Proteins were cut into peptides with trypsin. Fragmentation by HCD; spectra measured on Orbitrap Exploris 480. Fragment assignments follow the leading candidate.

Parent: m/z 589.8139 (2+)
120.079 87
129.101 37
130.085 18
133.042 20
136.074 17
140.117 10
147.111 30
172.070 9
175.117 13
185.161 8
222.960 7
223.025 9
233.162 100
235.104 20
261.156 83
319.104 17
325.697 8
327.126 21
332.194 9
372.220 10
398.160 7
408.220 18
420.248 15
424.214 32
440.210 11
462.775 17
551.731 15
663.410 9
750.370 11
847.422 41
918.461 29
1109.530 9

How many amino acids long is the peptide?
A total of 10 residues.

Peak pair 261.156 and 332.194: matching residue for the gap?
Taking the difference yields 71.038, in agreement with alanine (A), residue mass 71.037.

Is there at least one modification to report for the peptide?
No modifications to list.

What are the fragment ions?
{"y1": 147.111, "y3": 408.220, "y6": 750.370, "y7": 847.422, "y7^2+": 424.214, "b2": 261.156, "b3": 332.194, "b8": 918.461, "y1-18": 129.101, "y1-17": 130.085, "a2": 233.162, "internal PND": 327.126, "internal APND": 398.160, "internal PNDI": 440.210, "immonium F": 120.079}

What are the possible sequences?
FLAPNDIFNK
Posterior probability: 99%

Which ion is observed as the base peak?
For m/z 233.162, the assignment is a2: the first 2 residues (FL), charge 1+, minus CO.

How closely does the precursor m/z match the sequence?
The theoretical value, m/z 589.8139, yields a relative error of +0.1 ppm.

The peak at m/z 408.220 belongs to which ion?
The m/z 408.220 peak is y3, meaning the last 3 residues (FNK), charge 1+.

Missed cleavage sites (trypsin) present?
It has none.